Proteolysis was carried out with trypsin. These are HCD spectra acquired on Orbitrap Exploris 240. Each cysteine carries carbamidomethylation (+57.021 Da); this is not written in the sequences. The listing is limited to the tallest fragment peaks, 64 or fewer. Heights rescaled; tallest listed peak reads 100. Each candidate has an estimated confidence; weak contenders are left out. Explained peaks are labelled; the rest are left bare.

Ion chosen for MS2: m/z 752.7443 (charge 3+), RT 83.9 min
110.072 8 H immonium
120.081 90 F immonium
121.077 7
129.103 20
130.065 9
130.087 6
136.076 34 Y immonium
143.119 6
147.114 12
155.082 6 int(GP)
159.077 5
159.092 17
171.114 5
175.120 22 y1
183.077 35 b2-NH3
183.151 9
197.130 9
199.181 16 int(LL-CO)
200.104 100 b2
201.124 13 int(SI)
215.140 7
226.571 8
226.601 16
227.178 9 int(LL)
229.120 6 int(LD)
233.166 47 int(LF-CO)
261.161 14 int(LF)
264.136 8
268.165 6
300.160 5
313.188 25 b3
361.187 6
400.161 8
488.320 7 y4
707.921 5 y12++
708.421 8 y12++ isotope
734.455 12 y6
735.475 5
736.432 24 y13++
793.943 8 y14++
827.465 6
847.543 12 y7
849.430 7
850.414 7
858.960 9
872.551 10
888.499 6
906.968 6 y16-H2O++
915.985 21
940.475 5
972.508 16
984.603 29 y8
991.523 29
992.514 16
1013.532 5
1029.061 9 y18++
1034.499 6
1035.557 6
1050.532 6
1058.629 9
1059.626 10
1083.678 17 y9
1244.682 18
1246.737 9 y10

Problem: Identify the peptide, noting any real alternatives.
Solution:
1. AQLLDEDGPAYVHLFVSILR	99%

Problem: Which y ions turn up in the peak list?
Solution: y1, y4, y6, y7, y8, y9, y10, y12, y13, y14 and y18.

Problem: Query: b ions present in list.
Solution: b2 and b3.

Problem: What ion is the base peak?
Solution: m/z 200.104 is b2: the first 2 residues (AQ), charge 1+.

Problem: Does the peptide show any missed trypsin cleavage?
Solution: Zero missed sites.